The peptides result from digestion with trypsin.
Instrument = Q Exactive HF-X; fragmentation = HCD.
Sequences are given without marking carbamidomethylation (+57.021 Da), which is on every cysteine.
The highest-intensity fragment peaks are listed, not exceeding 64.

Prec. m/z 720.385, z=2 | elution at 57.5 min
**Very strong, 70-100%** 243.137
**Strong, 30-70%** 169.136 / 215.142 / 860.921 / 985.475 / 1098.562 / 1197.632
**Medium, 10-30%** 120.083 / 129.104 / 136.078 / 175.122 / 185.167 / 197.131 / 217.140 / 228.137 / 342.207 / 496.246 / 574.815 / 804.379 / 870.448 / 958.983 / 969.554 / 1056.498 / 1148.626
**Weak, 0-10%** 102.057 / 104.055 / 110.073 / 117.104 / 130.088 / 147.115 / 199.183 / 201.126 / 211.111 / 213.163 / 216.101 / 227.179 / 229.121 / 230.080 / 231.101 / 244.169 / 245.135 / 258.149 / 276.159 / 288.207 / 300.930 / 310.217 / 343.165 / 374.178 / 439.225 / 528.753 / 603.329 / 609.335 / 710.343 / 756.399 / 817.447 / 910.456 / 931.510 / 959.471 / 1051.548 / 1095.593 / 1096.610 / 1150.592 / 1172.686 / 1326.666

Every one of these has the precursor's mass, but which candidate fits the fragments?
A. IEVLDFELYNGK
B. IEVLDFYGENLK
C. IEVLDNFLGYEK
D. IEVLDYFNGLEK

Select C (IEVLDNFLGYEK).

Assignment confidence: 0.99
Annotated peaks: 243.137 [b2]; 215.142 [a2]; 1098.562 [y9]; 985.475 [y8]; 1197.632 [y10]; 496.246 [y4]; 342.207 [b3]; 120.083 [immonium F]; 870.448 [y7]; 185.167 [internal-VL-CO]; 129.104 [y1-H2O]; 136.078 [immonium Y]; 609.335 [y5]; 147.115 [y1]; 201.126 [internal-EV-CO]; 213.163 [internal-VL]; 229.121 [internal-EV]; 211.111 [internal-EV-H2O]; 258.149 [y2-H2O]; 756.399 [y6]; 1326.666 [y11]; 439.225 [y3]; 276.159 [y2]; 102.057 [immonium E]; 343.165 [internal-LDN]; 230.080 [internal-DN]; 130.088 [y1-NH3]